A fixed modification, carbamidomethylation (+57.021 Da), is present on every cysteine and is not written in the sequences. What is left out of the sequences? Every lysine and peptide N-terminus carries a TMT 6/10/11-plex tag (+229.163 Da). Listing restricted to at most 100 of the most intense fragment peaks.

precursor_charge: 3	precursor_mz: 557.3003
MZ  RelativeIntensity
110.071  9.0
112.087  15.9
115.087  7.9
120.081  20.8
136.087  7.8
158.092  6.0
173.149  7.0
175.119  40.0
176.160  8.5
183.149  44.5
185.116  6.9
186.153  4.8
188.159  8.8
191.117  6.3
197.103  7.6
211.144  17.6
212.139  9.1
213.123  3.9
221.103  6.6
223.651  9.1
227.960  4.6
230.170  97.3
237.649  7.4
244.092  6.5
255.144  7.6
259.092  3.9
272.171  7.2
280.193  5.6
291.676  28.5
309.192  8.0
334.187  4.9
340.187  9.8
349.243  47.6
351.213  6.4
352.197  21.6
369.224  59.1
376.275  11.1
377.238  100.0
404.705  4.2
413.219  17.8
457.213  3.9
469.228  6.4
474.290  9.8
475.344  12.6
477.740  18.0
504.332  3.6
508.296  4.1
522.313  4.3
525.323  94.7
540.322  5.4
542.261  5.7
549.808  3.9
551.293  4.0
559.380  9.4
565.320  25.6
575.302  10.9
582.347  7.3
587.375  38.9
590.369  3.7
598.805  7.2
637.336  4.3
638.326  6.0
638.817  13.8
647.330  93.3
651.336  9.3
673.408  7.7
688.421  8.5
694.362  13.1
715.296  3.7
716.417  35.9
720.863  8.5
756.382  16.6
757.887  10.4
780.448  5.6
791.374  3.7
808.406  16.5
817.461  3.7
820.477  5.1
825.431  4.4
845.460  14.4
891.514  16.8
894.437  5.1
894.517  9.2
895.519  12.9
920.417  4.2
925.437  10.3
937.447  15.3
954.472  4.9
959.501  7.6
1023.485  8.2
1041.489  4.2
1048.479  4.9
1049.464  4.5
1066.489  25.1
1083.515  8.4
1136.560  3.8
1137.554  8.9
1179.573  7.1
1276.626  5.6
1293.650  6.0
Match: FPIEENEGRPPR
P(correct): 0.99
Formula: C71[13C]4H117N20[15N]O22
Precursor error: +0.2 ppm
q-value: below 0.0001
Taxon: Drosophila melanogaster
Stretches of unproven order: none
Peak annotations:
- y1 +R, 175.119
- y2 +P, 272.171
- y3 +P, 369.224
- y3^2, 185.116
- y4 +R, 525.323
- y5 +G, 582.347
- y5^2, 291.676
- y7 +NE, 825.431
- y7^2, 413.219
- y8 +E, 954.472
- y8^2, 477.740
- y9 +E, 1083.515
- y9^2, 542.261
- y10^2 +I, 598.805
- y11 +P, 1293.650
- y11^2, 647.330
- b1 +F, 377.238
- b2 +P, 474.290
- b3 +I, 587.375
- b4 +E, 716.417
- b5 +E, 845.460
- b6 +N, 959.501
- b9^2 +EGR, 651.336
- y1-NH3, 158.092
- y2-NH3, 255.144
- y3-H2O, 351.213
- y3-NH3, 352.197
- y4-NH3, 508.296
- y5-NH3, 565.320
- y6-NH3, 694.362
- y7-NH3, 808.406
- y7-NH3^2, 404.705
- y8-NH3, 937.447
- y8-NH3^2, 469.228
- y9-NH3, 1066.489
- y10-NH3, 1179.573
- y11-NH3, 1276.626
- y11-H2O^2, 638.326
- y11-NH3^2, 638.817
- a1, 349.243
- a3, 559.380
- a4, 688.421
- a5, 817.461
- prec-H2O^3, 551.293
- internal PI-CO, 183.149
- internal PI, 211.144
- internal EN, 244.092
- internal EE, 259.092
- internal PIE, 340.187
- internal NEGR, 457.213
- R-NH3 immonium, 112.087
- F immonium, 120.081
- tag ion, 230.170

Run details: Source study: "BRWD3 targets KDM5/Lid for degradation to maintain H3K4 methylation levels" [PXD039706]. The sample under study is from Drosophila melanogaster. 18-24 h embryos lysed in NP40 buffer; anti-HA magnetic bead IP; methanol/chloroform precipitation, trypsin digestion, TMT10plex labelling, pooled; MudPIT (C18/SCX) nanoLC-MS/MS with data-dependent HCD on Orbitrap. The sample: material: embryos; time: 18-24 h after egg laying; extract: anti-HA immunoprecipitation; mixed conditions: BRWD3-HA IP and Oregon-R control IP, 3 replicates each. Protease used: trypsin. Fragmentation by HCD; spectra measured on Orbitrap Fusion.